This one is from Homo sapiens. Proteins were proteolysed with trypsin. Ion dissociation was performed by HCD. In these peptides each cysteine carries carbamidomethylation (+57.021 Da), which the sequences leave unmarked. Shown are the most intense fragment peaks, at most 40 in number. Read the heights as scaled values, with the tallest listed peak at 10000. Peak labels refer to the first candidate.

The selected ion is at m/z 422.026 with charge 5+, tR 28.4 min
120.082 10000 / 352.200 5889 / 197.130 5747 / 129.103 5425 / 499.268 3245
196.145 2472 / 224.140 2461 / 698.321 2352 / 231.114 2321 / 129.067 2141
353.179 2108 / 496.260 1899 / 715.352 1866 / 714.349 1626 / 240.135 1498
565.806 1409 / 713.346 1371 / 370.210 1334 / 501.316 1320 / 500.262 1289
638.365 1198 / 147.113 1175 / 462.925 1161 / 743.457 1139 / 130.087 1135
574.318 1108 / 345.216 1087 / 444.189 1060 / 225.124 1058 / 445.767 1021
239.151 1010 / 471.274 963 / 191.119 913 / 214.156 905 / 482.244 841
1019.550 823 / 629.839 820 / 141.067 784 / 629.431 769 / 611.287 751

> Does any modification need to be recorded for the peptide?
No.

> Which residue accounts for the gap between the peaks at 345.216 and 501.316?
The gap comes to 156.100. The residue that fits is arginine (R), residue mass 156.101.

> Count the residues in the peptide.
17 residues.

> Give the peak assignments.
120.082  immonium F
129.103  y1-H2O
130.087  y1-NH3
147.113  y1
214.156  a2
224.140  b2-H2O
225.124  b2-NH3
345.216  y3
352.200  b3-H2O
353.179  b3-NH3
370.210  b3
445.767  y7++
499.268  b4-H2O
501.316  y4
565.806  y9-NH3++
574.318  y9++
638.365  y10++
743.457  y6

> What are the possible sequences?
QIQFADQKQEFNKRPTK
P(correct): 90%
Competing matches: n/a

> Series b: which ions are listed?
b3.